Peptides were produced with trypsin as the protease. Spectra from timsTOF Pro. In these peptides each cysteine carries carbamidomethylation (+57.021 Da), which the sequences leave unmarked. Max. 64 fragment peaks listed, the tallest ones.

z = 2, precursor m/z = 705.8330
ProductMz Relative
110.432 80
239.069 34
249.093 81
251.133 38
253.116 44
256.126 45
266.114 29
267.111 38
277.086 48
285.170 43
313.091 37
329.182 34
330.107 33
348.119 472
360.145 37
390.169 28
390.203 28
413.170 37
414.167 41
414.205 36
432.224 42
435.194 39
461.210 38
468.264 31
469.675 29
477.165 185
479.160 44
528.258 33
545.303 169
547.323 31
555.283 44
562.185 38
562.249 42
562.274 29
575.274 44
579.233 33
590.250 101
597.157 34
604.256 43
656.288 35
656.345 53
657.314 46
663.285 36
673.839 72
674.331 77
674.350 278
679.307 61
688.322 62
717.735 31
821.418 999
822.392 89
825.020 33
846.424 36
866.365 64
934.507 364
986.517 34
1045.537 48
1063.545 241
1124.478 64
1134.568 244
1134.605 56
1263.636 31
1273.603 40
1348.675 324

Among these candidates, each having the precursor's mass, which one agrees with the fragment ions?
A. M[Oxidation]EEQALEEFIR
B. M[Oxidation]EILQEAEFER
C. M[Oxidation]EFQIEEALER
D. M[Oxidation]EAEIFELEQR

Final answer: D, M[Oxidation]EAEIFELEQR. Matched b and y ions by option: 3 for A, 4 for B, 3 for C and 13 for D.

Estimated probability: 0.99
Peak assignments: a2 at 249.093, b2 at 277.086, y2-H2O at 285.170, b3-H2O at 330.107, b3 at 348.119, int(EIF) at 390.203, b4-CH4SO at 413.170, y3-H2O at 414.205, y3 at 432.224, b4 at 477.165, y4 at 545.303, b5 at 590.250, y5-H2O at 656.345, y5-NH3 at 657.314, precursor-CH4SO++ at 673.839, y5 at 674.350, y6 at 821.418, b7 at 866.365, y7 at 934.507, y8-H2O at 1045.537, y8 at 1063.545, y9 at 1134.568, y10 at 1263.636